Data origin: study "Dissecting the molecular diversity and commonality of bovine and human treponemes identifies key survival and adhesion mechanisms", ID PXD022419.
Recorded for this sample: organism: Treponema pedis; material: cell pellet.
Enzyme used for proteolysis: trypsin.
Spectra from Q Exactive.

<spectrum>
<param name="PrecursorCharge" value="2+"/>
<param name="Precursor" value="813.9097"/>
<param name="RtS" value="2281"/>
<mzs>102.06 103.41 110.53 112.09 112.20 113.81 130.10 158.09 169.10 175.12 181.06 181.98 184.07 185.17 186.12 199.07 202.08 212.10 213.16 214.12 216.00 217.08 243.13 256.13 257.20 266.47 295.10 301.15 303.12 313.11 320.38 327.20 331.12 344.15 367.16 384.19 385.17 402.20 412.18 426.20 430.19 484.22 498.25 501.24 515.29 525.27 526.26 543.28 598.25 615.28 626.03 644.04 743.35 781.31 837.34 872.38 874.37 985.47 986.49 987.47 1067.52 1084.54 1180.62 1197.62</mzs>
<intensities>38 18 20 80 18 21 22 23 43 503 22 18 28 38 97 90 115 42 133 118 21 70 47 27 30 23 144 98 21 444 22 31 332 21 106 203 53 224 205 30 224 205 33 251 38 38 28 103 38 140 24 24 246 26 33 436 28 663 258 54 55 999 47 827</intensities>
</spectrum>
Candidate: ESNVLVIEQNPNDR, very strong
Calculated monoisotopic mass: 1625.8009 Da
Explained intensity: 81%
Protein match: Chemotaxis protein CheA (cheA, S5ZLZ8)
Protein positions: 28-41
Residues the ladder does not order: E1-S2, P11-D13
Fragment ions: 102.06 [a1]; 158.09 [y1-NH3]; 175.12 [y1]; 184.07 [int(SN-H2O)]; 185.17 [int(VL-CO)]; 186.12 [int(NV-CO)]; 199.07 [b2-H2O]; 202.08 [int(SN)]; 212.10 [int(NP)]; 213.16 [int(VL)]; 214.12 [int(NV)]; 217.08 [b2]; 243.13 [int(IE)]; 301.15 [int(SNV)]; 313.11 [b3-H2O]; 327.20 [int(NVL)]; 331.12 [b3]; 402.20 [a4]; 412.18 [b4-H2O]; 430.19 [b4]; 484.22 [y4-NH3]; 501.24 [y4]; 525.27 [b5-H2O]; 526.26 [b5-NH3]; 543.28 [b5]; 598.25 [y5-NH3]; 615.28 [y5]; 743.35 [y6]; 872.38 [y7]; 985.47 [y8]; 1084.54 [y9]; 1197.62 [y10]